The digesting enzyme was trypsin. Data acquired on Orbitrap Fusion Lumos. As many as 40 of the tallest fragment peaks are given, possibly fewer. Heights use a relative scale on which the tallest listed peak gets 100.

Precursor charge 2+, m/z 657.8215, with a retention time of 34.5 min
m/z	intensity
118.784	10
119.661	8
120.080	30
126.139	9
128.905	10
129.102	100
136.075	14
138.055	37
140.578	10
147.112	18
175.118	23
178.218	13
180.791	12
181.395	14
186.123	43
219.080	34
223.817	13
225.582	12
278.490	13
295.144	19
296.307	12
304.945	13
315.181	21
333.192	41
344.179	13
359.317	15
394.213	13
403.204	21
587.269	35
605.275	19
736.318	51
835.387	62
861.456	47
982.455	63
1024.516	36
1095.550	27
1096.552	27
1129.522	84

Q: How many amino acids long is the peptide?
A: Length: 11 residues.

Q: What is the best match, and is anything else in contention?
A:
1. GKFFVM(ox)WGGNR | 95%

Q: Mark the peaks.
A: 1129.52 = y9 | 982.46 = y8 | 835.39 = y7 | 736.32 = y6 | 186.12 = b2 | 333.19 = b3 | 120.08 = Imm-F | 175.12 = y1 | 403.20 = y4 | 315.18 = b3-H2O | 295.14 = y5++ | 394.21 = internal-FFV

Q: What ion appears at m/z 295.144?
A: The ion y5++ accounts for m/z 295.144: the last 5 residues (WGGNR), charge 2+.

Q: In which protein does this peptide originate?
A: Outermembrane protein (Fjoh_3514, A5FE38), residues 34 to 44.

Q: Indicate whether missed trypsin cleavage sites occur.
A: Missed after K2; count 1.